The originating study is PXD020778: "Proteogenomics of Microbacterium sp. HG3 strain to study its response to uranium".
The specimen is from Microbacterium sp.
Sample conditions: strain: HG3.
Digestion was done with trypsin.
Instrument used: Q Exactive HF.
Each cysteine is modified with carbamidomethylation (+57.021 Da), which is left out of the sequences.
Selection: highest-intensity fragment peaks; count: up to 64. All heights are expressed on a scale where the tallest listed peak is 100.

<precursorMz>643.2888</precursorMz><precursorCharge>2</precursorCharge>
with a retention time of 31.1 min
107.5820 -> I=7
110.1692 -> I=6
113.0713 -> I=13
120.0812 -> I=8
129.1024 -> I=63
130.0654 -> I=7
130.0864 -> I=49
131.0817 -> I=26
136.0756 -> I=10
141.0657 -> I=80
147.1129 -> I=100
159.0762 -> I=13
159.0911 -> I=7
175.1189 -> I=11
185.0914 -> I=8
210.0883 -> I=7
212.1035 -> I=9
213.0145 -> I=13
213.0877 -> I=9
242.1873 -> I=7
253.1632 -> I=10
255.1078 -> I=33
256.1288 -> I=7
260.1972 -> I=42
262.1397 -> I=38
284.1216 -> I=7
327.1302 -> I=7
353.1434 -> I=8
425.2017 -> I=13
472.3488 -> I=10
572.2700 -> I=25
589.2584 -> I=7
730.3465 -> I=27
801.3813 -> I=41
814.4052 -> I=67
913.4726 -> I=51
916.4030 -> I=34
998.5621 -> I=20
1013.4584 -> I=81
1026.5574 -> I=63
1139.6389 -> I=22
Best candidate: GTNPDASAFYDK (99%)
Modifications: none
Chemical formula: C56H80N14O21
Monoisotopic mass: 1284.5622 Da
Cleavages seen: 9 of 11
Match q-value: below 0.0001
Neutral mass: 1284.563 Da
Order not fixed by the main ion series: G1-T2, S7-A8
Peak identities: 147.1129 (y1) | 262.1397 (y2) | 425.2017 (y3) | 572.2700 (y4) | 730.3465 (y6) | 801.3813 (y7) | 916.4030 (y8) | 1013.4584 (y9) | 159.0762 (b2) | 129.1024 (y1-H2O) | 130.0864 (y1-NH3) | 141.0657 (b2-H2O) | 255.1078 (b3-H2O) | 353.1434 (b4-NH3) | 131.0817 (a2) | 185.0914 (int(PD-CO)) | 212.1035 (int(NP)) | 213.0877 (int(PD)) | 284.1216 (int(PDA)) | 327.1302 (int(NPD)) | 589.2584 (int(PDASAF)) | 120.0812 (Imm-F) | 136.0756 (Imm-Y)